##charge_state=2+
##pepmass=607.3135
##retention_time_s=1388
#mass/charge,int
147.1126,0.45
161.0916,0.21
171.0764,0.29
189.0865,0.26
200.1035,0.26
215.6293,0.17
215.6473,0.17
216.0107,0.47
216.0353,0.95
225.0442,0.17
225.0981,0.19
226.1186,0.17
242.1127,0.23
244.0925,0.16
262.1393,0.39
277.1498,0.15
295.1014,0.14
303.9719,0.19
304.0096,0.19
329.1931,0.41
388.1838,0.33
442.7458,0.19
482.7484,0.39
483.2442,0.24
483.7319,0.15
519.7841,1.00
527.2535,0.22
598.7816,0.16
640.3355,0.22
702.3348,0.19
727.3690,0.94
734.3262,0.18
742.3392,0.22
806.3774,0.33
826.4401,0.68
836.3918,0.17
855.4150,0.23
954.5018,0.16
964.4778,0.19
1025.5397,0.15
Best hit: TSAQVSLADGHK (very high, 99%)
Modifications: none | Elemental formula: C50H84N16O19 | Mass error: +2.1 ppm | Cleavages seen: 7 of 11 | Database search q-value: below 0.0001 | From protein: von Willebrand factor A domain-containing protein 5A (VWA5A, F1N0E6) | Position in protein: 212-223 | Protein's organism: Bos taurus | Observed mass: 1212.612 Da | Residues the ladder does not order: T1-S2, A8-H11
Assignments:
147.1126,y1
161.0916,a2
171.0764,b2-H2O
189.0865,b2
242.1127,b3-H2O
244.0925,internal ADG
388.1838,b4
527.2535,y5
640.3355,y6
727.3690,y7
826.4401,y8
855.4150,b9-H2O
954.5018,y9
1025.5397,y10

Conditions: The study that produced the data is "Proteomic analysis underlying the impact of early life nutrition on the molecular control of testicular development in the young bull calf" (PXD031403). The sample is from Bos taurus. Experimental condition: material: testes parenchyma. Proteins were proteolysed with trypsin. MS instrument: Q Exactive | fragmentation: HCD.